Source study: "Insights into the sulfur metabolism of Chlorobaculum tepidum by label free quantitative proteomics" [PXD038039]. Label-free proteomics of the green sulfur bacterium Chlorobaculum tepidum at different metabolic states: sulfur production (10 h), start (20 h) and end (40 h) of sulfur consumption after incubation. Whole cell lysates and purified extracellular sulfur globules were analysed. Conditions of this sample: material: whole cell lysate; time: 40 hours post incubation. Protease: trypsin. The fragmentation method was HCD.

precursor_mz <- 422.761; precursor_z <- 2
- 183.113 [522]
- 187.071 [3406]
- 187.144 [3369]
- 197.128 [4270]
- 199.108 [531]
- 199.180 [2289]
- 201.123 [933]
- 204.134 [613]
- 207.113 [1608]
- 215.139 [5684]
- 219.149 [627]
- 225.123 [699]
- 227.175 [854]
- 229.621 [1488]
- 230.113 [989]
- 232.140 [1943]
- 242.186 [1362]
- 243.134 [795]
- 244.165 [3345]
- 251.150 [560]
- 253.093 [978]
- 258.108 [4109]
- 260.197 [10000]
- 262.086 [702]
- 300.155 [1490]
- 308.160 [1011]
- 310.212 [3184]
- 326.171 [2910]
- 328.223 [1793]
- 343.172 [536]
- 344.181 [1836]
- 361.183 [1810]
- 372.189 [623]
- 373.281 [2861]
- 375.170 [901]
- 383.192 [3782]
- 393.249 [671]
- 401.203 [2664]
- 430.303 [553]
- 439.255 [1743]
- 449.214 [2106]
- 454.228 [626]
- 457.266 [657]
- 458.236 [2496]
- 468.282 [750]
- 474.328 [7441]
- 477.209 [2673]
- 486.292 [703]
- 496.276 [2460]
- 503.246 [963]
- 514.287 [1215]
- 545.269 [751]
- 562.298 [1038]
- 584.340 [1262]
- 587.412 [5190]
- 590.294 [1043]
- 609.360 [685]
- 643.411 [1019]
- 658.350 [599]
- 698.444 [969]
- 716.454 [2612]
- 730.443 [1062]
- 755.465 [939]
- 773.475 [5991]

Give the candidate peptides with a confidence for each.
1. AGEITILK: 99%

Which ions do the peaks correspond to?
| m/z | ion |
|---|---|
| 230.113 | a3 |
| 242.186 | y2-H2O |
| 258.108 | b3 |
| 260.197 | y2 |
| 300.155 | internal GEI |
| 310.212 | internal ITI-H2O |
| 326.171 | internal EIT-H2O |
| 328.223 | internal ITI |
| 344.181 | internal EIT |
| 373.281 | y3 |
| 401.203 | internal GEIT |
| 454.228 | b5-H2O |
| 457.266 | internal EITI |
| 474.328 | y4 |
| 587.412 | y5 |
| 698.444 | y6-H2O |
| 716.454 | y6 |
| 755.465 | y7-H2O |
| 773.475 | y7 |

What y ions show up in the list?
y2, y3, y4, y5, y6 and y7.

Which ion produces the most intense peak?
m/z 260.197 represents y2, namely the last 2 residues (LK), charge 1+.

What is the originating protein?
histidine kinase (CT1396, Q8KCL9), residues 214 to 221.

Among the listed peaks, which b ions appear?
b3.